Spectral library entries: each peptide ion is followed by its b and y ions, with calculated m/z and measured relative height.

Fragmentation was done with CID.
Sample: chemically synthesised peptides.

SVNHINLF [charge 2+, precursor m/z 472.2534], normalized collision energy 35
  166.0863 <420> [y1]
  187.1077 <30> [b2]
  279.1703 <190> [y2]
  333.1719 <20> [b6 2+]
  389.7140 <230> [b7 2+]
  393.2133 <30> [y3]
  428.7374 <10> [y7 2+]
  438.2096 <20> [b4]
  551.2936 <70> [b5]
  665.3365 <280> [b6]
  757.3992 <90> [y6]
  778.4206 <999> [b7]

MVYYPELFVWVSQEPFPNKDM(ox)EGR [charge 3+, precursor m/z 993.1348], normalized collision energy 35
  394.1795 <50> [b3]
  557.2429 <30> [b4]
  775.8488 <20> [y13 2+]
  825.3831 <20> [y14 2+]
  896.4222 <10> [b7]
  918.4227 <50> [y15 2+]
  967.9569 <40> [y16 2+]
  1041.4911 <70> [y17 2+]
  1162.5544 <20> [y19 2+]
  1211.0808 <999> [y20 2+]
  1292.6124 <220> [y21 2+]
  1374.1442 <410> [y22 2+]
  1423.6783 <20> [y23 2+]

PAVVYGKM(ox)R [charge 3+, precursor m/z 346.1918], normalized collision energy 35
  169.0972 <133> [b2]
  254.1390 <67> [y4 2+]
  268.1656 <67> [b3]
  322.1544 <67> [y2]
  335.6707 <133> [y5 2+]
  367.2340 <100> [b4]
  385.2049 <233> [y6 2+]
  434.7391 <932> [y7 2+]
  470.2577 <999> [y8 2+]
  507.2708 <100> [y4]
  670.3341 <100> [y5]

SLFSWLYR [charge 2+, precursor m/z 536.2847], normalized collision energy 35
  175.1190 <50> [y1]
  201.1234 <250> [b2]
  338.1823 <260> [y2]
  348.1918 <130> [b3]
  435.2238 <120> [b4]
  436.2267 <270> [y6 2+]
  451.2664 <180> [y3]
  492.7687 <60> [y7 2+]
  621.3031 <50> [b5]
  637.3456 <190> [y4]
  724.3777 <420> [y5]
  734.3872 <140> [b6]
  871.4461 <999> [y6]
  897.4505 <60> [b7]